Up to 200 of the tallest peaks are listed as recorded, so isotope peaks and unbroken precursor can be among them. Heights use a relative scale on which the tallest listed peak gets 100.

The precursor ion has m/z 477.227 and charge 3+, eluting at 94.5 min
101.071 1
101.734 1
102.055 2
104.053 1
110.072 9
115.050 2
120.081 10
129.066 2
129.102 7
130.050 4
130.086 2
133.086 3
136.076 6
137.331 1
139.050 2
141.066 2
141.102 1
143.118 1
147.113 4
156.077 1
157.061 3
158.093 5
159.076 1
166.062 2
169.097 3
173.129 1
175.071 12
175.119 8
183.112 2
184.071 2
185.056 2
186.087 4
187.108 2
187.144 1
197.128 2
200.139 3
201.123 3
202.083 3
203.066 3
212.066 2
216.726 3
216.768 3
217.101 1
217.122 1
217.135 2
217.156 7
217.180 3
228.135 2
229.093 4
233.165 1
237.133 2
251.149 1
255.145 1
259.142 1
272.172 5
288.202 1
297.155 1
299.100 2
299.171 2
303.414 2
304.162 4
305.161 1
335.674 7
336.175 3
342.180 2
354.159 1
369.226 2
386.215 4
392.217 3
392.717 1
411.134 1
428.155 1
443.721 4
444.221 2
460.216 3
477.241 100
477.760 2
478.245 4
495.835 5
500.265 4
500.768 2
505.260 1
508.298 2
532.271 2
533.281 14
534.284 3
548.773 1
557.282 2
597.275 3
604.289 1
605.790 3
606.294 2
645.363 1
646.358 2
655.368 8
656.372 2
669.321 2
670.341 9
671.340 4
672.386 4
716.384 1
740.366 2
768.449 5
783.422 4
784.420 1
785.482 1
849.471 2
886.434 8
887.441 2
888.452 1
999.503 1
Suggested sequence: DSNNLCLHFNPR
Certainty: 99%
Mods: none
Molecular formula: C60H92N20O19S
Monoisotopic mass: 1428.6568 Da
Matched intensity: 38%
Source protein: Galectin-1 (LGALS1, P09382)
Protein positions: 38-49
Neutral mass: 1428.659 Da
Order taken from the database: D1-S2
Marked peaks:
imm. H	110.072
imm. F	120.081
y1-NH3+	158.093
a2+	175.071
y1+	175.119
int. SN-H2O	184.071
b2-H2O+	185.056
int. NL-CO	200.139
int. SN	202.083
b2+	203.066
int. LC	217.101
int. NL	228.135
int. NN	229.093
int. LH	251.149
y2-NH3+	255.145
y2+	272.172
b3-H2O+	299.100
y5++	335.674
y5++ 13C	336.175
int. CLH	354.159
y3+	386.215
y6++	392.217
y6++ 13C	392.717
y7++	443.721
y7++ 13C	444.221
y8++	500.265
y8++ 13C	500.768
y4+	533.281
y4+ 13C	534.284
y9-NH3++	548.773
y9++	557.282
y10-NH3++	605.790
y10-NH3++ 13C	606.294
y5+	670.341
y5+ 13C	671.340
y6+	783.422
y6+ 13C	784.420
y7+	886.434
y7+ 13C	887.441
y7+ 13C2	888.452

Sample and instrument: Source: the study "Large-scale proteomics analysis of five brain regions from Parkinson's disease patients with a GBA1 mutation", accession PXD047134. Organism of origin: Homo sapiens. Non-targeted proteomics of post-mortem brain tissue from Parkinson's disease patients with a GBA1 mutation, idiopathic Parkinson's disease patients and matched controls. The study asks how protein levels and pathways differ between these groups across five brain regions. Sample details: material: brain tissue; clinical group: idiopathic Parkinson's disease. Peptides were generated by digestion with trypsin. The mass spectrometer used was Q Exactive HF, with HCD as the fragmentation method.